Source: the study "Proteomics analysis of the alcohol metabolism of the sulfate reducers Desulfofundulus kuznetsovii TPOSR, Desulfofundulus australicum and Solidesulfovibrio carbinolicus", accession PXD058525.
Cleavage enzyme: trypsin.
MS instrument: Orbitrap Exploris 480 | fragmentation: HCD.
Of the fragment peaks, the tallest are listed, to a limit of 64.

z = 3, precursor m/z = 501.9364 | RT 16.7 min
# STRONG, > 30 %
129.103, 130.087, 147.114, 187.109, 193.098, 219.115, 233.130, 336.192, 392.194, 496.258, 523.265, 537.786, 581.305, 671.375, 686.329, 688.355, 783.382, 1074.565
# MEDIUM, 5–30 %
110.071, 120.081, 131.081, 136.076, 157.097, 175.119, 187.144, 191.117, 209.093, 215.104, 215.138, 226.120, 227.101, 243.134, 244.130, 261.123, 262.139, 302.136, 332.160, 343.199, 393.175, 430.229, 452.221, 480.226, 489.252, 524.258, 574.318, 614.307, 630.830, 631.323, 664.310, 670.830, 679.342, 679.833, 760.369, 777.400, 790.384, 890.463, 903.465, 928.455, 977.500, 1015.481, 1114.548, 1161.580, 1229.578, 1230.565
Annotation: 147.114 y_1 +K | 262.139 y_2 +D | 393.175 y_3 +M | 664.310 y_5 +RD | 777.400 y_6 +I | 890.463 y_7 +I | 977.500 y_8 +S | 489.252 y_8++ | 1074.565 y_9 +P | 537.786 y_9++ | 1161.580 y_10 +S | 581.305 y_10++ | 630.830 y_11++ +V | 688.355 y_12++ +D | 244.130 b_2 +KD | 343.199 b_3 +V | 430.229 b_4 +S | 614.307 b_6 +PS | 679.342 b_12++ | 129.103 y_1-H2O | 130.087 y_1-NH3 | 760.369 y_6-NH3 | 679.833 y_12-NH3++ | 226.120 b_2-H2O | 227.101 b_2-NH3 | 670.830 b_12-NH3++ | 496.258 prec-NH3+++ | 302.136 int DVS
First choice: KDVSPSIIRDMDK, probability 99%
Molecular formula: C63H110N18O22S; Calculated mass: 1502.7763 Da; Matched intensity: 46%; Backbone bonds with an ion: 11 of 12; Source protein: NADH:ubiquinone oxidoreductase (C3Y92_00840, A0A4V0YQC9); Residues: 140-152; Measured neutral mass: 1502.787 Da; Residues whose order the peaks leave open: R9-D10